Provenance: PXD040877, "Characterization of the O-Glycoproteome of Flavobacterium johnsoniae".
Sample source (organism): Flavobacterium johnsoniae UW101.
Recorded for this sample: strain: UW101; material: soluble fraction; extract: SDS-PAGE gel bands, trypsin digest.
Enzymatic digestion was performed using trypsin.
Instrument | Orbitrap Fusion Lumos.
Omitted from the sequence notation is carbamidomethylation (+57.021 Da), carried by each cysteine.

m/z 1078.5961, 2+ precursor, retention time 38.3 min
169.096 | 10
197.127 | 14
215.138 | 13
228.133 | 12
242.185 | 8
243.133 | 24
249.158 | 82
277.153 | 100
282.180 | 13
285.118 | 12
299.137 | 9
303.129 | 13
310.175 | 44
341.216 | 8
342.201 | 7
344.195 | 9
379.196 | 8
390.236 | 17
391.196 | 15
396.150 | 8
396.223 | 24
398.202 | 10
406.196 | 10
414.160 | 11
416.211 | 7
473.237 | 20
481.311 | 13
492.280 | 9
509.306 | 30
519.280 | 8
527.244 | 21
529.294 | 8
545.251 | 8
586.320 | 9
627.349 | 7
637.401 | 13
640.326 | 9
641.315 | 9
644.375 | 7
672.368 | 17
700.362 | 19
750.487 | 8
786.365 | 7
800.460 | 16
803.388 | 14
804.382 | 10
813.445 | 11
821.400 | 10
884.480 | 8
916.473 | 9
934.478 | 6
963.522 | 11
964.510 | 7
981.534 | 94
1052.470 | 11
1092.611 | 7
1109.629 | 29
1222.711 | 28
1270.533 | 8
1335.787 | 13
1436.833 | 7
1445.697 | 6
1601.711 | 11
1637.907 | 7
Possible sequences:
- IYLESNTILKPAINLYYK (99%)
Modified residues: none | Chemical formula: C103H162N22O28 | Calculated monoisotopic mass: 2155.1929 Da | Source protein: Transcriptional regulator, MarR family (Fjoh_4320, A5FBT9) | Neutral mass: 2155.178 Da
Peak identities: 169.096 internal-PA | 197.127 internal-TI-H2O | 215.138 internal-TI | 228.133 internal-IN | 242.185 internal-LK | 243.133 internal-LE | 249.158 a2 | 277.153 b2 | 282.180 internal-PAI | 285.118 internal-SNT-H2O | 303.129 internal-SNT | 310.175 y2 | 341.216 internal-INL | 390.236 b3 | 391.196 internal-NLY | 396.223 internal-PAIN | 406.196 internal-YLE | 416.211 internal-SNTI | 473.237 y3 | 509.306 internal-PAINL | 519.280 b4 | 586.320 y4 | 672.368 internal-PAINLY | 700.362 y5 | 803.388 b7-H2O | 813.445 y6 | 821.400 b7 | 884.480 y7 | 916.473 b8-H2O | 934.478 b8 | 964.510 y8-NH3 | 981.534 y8 | 1092.611 y9-NH3 | 1109.629 y9 | 1222.711 y10 | 1335.787 y11 | 1436.833 y12 | 1637.907 y14